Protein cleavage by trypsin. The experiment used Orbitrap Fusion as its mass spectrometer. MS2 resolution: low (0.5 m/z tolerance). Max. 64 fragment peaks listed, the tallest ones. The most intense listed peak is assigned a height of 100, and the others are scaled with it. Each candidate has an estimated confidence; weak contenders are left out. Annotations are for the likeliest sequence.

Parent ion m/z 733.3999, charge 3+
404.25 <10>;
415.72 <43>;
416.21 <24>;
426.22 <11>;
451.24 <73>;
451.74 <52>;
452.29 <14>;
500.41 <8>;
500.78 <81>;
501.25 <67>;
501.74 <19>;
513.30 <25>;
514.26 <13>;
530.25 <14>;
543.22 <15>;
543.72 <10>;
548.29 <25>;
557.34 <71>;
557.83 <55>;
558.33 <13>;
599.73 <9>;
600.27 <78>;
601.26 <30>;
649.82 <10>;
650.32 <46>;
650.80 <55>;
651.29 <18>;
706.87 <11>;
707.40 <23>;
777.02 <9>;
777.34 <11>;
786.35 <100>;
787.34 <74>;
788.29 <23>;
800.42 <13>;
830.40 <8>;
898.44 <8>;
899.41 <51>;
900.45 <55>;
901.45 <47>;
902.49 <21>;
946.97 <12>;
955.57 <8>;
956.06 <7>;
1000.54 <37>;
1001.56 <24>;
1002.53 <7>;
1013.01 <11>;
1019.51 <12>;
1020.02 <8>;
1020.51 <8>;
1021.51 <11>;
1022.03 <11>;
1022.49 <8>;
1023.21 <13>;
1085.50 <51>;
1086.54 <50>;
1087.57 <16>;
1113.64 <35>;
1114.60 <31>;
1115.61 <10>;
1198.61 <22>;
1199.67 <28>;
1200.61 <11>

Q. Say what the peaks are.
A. 404.25: b_1, 426.22: y_3, 500.78: b_8 2+, 513.30: y_4, 530.25: b_3-H2O, 543.22: y_8 2+, 548.29: b_3, 557.34: b_9 2+, 599.73: y_9 2+, 600.27: y_5, 601.26: y_5 iso1, 649.82: y_10 2+, 650.80: b_10 2+, 707.40: b_11 2+, 777.34: y_13 2+, 786.35: y_6, 800.42: b_12 2+, 830.40: b_6, 898.44: y_16 2+, 899.41: y_7, 955.57: b_15 2+, 1000.54: b_8, 1001.56: b_8 iso1, 1013.01: b_16 2+, 1085.50: y_8, 1113.64: b_9, 1114.60: b_9 iso1, 1198.61: y_9

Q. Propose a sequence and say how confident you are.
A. [TMTpro]-VGSPNAAVLWLWSSHNR
Posterior probability: 99%

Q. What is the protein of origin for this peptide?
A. Sulfhydryl oxidase (QSOX1, H9YYW9), residues 467 to 483 (other genes whose proteins hold it: 1).

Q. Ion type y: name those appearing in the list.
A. y3, y4, y5, y6, y7, y8, y9, y10, y13 and y16.

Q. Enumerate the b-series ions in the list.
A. b1, b3, b6, b8, b9, b10, b11, b12, b15 and b16.

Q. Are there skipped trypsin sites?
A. Missed cleavages: none.